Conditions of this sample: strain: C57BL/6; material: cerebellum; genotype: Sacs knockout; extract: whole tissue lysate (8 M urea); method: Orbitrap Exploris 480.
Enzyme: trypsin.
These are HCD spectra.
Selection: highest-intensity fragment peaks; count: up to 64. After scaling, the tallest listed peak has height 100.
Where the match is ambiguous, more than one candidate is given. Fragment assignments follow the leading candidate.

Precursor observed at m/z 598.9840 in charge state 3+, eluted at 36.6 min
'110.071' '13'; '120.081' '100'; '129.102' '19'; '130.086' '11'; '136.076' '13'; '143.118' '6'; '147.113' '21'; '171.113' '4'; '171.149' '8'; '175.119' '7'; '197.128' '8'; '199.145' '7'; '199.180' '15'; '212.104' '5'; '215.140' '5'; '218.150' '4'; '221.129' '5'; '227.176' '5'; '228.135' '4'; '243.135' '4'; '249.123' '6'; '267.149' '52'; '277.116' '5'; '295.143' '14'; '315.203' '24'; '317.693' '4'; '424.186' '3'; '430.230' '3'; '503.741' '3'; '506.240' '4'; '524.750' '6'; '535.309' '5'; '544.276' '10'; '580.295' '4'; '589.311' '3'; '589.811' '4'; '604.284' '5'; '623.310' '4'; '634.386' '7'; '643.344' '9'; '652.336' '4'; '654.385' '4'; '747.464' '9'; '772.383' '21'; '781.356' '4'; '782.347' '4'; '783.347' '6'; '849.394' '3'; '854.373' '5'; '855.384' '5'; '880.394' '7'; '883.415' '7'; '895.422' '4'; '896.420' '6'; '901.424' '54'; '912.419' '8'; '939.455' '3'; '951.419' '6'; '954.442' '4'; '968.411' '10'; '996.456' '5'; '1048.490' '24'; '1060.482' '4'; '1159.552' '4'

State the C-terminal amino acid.
Arginine, written R.

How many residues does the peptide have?
The peptide has 14 residues.

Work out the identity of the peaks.
110.071: imm(H), 120.081: imm(F), 136.076: imm(Y), 175.119: y1, 317.693: b5^2+, 524.750: y8^2+, 535.309: b4, 604.284: y4, 634.386: b5, 747.464: b6, 880.394: y6, 1048.490: y8

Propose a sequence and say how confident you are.
RHQLVLPAFEHEYR
Reliability: 99%
Alternatives: -

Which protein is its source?
mRNA (2'-O-methyladenosine-N(6)-)-methyltransferase (Pcif1, P59114, Mus musculus), residues 605 to 618.